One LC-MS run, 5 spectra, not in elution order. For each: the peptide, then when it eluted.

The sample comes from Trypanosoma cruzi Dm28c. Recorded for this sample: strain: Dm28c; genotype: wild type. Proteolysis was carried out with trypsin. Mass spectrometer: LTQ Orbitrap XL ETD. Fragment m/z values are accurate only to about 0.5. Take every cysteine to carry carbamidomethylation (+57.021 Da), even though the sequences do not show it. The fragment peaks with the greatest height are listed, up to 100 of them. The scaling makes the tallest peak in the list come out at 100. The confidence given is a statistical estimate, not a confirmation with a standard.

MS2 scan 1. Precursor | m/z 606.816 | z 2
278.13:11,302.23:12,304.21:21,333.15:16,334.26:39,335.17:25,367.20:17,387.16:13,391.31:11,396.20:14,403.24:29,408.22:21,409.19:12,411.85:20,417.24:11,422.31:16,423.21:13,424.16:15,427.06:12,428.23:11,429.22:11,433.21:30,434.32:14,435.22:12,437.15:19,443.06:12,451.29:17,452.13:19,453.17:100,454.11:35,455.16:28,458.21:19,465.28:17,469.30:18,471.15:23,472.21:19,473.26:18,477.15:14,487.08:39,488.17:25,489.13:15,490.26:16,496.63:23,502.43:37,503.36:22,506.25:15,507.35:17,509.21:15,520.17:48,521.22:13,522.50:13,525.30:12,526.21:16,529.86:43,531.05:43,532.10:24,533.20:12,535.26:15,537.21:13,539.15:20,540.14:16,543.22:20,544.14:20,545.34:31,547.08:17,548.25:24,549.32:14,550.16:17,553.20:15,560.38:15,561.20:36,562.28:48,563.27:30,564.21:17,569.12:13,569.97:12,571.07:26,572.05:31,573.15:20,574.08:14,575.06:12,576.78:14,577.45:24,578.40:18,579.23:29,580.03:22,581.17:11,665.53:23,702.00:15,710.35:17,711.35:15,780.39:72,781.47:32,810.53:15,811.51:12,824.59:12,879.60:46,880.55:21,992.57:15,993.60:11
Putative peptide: GYIVDYVVER
Confidence in the match: very strong
Interpreted peaks: {"304.21": "y2", "403.24": "y3", "502.43": "y4", "780.39": "y6", "879.60": "y7", "992.57": "y8", "334.26": "b3", "433.21": "b4", "548.25": "b5", "781.47": "y6 13C", "880.55": "y7 13C", "993.60": "y8 13C"}
RT: 49.5 min

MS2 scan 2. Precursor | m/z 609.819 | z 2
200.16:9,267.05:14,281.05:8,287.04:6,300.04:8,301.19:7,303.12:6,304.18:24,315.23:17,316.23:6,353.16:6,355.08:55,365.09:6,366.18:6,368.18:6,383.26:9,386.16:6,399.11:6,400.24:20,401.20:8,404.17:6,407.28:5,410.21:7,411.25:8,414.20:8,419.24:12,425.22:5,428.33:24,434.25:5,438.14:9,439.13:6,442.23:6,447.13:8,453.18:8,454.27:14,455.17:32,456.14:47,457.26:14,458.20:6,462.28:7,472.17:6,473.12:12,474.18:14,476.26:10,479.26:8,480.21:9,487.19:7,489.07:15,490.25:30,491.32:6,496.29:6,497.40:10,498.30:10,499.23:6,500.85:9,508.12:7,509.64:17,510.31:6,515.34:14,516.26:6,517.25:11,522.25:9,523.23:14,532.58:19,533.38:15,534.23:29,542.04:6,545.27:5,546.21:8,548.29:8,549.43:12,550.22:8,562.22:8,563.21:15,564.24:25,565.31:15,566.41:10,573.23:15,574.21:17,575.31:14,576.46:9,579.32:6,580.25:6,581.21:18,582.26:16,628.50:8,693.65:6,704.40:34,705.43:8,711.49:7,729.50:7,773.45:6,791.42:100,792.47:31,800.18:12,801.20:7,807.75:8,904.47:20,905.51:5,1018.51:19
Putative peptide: SLNISLTADER
Confidence in the match: very strong
Interpreted peaks: {"304.18": "y2", "419.24": "y3", "490.25": "y4", "704.40": "y6", "791.42": "y7", "904.47": "y8", "1018.51": "y9", "315.23": "b3", "428.33": "b4", "515.34": "b5", "628.50": "b6", "729.50": "b7", "472.17": "y4-H2O", "773.45": "y7-H2O", "410.21": "b4-H2O", "411.25": "b4-NH3", "498.30": "b5-NH3", "711.49": "b7-H2O", "400.24": "a4", "491.32": "y4 13C", "516.26": "b5 13C", "705.43": "y6 13C", "792.47": "y7 13C", "905.51": "y8 13C"}
RT: 43.5 min

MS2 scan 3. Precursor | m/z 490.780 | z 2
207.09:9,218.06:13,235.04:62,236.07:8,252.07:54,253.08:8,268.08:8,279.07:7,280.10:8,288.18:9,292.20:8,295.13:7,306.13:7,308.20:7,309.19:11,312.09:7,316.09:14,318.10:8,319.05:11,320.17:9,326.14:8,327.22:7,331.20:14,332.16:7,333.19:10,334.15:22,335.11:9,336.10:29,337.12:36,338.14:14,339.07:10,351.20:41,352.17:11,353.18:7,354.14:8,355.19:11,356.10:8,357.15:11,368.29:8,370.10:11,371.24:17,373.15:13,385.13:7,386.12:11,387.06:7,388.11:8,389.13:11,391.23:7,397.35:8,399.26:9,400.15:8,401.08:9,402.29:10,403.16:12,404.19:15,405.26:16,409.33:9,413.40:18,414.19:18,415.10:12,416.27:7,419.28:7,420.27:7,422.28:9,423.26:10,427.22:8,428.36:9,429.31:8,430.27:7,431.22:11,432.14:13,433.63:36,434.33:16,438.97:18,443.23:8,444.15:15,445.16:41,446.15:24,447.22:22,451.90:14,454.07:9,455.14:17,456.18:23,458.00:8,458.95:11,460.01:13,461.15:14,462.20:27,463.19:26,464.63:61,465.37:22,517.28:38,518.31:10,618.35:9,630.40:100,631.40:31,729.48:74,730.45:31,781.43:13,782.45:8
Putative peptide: NHVLGEIAK
Confidence in the match: very strong
Interpreted peaks: {"331.20": "y3", "517.28": "y5", "630.40": "y6", "729.48": "y7", "433.63": "y8++", "252.07": "b2", "351.20": "b3", "443.23": "y4-NH3", "235.04": "b2-NH3", "333.19": "b3-H2O", "334.15": "b3-NH3", "352.17": "b3 13C", "518.31": "y5 13C", "631.40": "y6 13C", "730.45": "y7 13C"}
RT: 24.8 min

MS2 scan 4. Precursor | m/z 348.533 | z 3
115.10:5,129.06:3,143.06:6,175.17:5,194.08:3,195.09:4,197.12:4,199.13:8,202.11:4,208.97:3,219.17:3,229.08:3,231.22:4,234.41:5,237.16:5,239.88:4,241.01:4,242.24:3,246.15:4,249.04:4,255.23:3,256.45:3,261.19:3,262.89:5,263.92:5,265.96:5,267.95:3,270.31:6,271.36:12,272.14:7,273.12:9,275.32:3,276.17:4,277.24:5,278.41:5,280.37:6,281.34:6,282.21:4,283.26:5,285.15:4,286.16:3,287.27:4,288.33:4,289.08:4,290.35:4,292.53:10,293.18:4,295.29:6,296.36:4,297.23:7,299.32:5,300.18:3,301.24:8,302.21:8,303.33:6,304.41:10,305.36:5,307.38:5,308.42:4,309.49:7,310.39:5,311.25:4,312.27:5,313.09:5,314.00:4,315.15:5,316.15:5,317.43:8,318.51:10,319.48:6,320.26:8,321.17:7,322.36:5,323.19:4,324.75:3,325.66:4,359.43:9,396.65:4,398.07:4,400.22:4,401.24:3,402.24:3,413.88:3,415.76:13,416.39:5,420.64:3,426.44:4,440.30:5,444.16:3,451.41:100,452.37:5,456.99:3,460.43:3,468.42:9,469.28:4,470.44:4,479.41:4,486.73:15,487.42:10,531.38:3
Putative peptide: AAALVKDEAR
Confidence in the match: strong
Interpreted peaks: {"359.43": "y6++", "415.76": "y7++", "451.41": "y8++", "486.73": "y9++", "143.06": "b2"}
RT: 17.4 min

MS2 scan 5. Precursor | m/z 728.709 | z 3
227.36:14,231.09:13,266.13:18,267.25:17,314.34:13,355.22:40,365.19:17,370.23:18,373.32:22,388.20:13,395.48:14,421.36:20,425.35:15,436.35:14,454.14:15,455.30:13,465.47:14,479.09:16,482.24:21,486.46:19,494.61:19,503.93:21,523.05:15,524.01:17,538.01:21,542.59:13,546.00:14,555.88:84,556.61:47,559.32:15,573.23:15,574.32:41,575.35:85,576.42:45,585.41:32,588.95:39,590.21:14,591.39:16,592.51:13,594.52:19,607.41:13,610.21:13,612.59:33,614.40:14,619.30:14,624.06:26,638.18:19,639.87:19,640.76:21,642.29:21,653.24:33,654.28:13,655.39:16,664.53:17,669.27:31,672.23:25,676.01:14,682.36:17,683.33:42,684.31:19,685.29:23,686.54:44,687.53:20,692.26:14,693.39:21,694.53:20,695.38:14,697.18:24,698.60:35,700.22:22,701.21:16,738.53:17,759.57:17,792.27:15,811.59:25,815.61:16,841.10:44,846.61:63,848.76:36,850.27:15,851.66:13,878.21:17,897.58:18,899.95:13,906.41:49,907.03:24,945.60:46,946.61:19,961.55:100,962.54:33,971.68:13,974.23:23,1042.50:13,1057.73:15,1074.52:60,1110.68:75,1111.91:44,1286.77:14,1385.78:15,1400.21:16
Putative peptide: SMQNEEEILPDVITVLEPK
Confidence in the match: very strong
Interpreted peaks: {"373.32": "y3", "486.46": "y4", "585.41": "y5", "686.54": "y6", "1110.68": "y10", "555.88": "y10++", "612.59": "y11++", "669.27": "y12++", "590.21": "b5", "961.55": "b8", "1074.52": "b9", "538.01": "b9++", "1286.77": "b11", "1385.78": "b12", "693.39": "b12++", "850.27": "b15++", "906.41": "b16++", "573.23": "b5-NH3", "841.10": "b15-H2O++", "687.53": "y6 13C", "962.54": "b8 13C"}
RT: 73.5 min